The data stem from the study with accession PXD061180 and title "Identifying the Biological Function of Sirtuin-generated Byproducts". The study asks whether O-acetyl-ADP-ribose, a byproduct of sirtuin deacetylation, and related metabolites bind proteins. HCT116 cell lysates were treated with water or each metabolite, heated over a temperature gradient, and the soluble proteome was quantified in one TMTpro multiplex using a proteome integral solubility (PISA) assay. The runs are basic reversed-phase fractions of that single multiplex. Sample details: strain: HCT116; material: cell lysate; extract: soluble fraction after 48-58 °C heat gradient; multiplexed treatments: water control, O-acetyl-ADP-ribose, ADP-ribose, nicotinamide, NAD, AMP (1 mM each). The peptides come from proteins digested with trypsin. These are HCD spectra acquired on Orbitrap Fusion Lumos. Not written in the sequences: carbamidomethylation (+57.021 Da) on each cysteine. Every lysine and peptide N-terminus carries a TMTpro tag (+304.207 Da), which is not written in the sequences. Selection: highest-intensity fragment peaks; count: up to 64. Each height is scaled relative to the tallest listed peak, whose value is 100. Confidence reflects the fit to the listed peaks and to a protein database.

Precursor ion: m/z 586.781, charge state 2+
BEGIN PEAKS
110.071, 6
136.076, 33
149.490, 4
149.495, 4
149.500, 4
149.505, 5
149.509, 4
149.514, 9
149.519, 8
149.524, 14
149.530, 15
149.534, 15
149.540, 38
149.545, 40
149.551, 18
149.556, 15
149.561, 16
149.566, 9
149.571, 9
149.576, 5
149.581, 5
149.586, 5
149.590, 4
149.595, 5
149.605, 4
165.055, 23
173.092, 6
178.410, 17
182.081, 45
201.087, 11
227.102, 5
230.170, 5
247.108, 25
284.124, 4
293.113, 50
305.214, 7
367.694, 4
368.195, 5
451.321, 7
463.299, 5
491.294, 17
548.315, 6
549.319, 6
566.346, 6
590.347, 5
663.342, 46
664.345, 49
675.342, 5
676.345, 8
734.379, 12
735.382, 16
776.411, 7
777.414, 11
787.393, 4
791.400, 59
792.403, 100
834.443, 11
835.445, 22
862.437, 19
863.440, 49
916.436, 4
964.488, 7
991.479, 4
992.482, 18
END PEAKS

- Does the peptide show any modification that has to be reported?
  None to report.

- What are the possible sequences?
  WGDAGAEY 0.99

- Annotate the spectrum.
  791.400 [b5]; 293.113 [y2-H2O]; 663.342 [b3]; 182.081 [y1]; 136.076 [Imm-Y]; 862.437 [b6]; 491.294 [b1]; 734.379 [b4]; 834.443 [a6]; 305.214 [intact tag]; 548.315 [b2]; 463.299 [a1]; 991.479 [b7]